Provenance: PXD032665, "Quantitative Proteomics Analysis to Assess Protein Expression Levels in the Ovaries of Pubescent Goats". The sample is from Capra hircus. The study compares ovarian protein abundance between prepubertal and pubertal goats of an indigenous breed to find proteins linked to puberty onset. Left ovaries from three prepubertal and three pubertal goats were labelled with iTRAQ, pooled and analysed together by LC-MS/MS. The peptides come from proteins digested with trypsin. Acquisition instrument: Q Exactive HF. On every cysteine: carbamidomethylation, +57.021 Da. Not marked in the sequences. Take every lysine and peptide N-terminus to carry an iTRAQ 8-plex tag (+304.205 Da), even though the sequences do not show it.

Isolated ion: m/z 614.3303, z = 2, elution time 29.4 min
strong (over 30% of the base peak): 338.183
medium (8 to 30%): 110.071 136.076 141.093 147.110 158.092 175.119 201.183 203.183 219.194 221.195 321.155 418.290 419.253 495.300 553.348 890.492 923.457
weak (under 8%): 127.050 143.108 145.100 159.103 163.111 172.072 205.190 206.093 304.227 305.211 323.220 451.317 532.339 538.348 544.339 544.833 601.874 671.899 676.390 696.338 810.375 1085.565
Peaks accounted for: 338.18 -> y2; 175.12 -> y1; 418.29 -> b1; 136.08 -> imm Y; 321.16 -> y2-17; 158.09 -> y1-17; 890.49 -> b6; 305.21 -> intact tag; 810.38 -> y7; 676.39 -> b4; 532.34 -> b2; 696.34 -> y6
Interpretation: LNSGVDYR
Reliability: very strong, 99%
Competing matches: -
PTMs: only the fixed ones
Chemical formula: C46[13C]7H86N15[15N]O17
Mass error: -8.3 ppm
Matched intensity: 44%
Cleavages seen: 5 of 7
Observed mass: 1226.646 Da
Stretches of unproven order: S3-G4, V5-D6